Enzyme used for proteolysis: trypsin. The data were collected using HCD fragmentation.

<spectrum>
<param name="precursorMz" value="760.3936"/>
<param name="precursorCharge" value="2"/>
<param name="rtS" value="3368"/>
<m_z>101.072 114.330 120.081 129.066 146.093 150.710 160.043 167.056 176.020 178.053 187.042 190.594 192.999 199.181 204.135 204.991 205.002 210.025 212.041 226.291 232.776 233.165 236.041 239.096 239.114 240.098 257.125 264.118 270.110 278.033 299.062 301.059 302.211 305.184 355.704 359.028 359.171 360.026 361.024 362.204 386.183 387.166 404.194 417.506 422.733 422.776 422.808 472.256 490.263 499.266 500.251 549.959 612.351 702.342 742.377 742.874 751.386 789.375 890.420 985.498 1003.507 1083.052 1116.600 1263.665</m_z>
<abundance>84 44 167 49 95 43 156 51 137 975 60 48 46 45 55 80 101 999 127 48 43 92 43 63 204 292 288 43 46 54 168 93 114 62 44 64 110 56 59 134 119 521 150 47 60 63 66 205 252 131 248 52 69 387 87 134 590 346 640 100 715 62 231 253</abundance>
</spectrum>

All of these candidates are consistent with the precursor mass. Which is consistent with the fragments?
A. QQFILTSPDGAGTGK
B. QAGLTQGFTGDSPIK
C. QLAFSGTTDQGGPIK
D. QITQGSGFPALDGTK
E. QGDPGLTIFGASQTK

Option: A; peptide: QQFILTSPDGAGTGK. The number of matched b and y ions is 12 for A, 2 for B, 0 for C, 1 for D and 0 for E.

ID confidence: almost certain, 99%
Peak assignments:
y11: 1003.507
y10: 890.420
prec-18(2+): 751.386
b3-17: 387.166
y8: 702.342
y9: 789.375
b2-17: 240.098
b2: 257.125
y13: 1263.665
y6: 490.263
b4-17: 500.251
y12: 1116.600
y6-18: 472.256
b2-18: 239.114
F immonium: 120.081
b3: 404.194
y4: 362.204
b4-18: 499.266
b3-18: 386.183
y11-18: 985.498
a1: 101.072
b5-18: 612.351
y3: 305.184
y2: 204.135
int. GA: 129.066
int. PDG: 270.110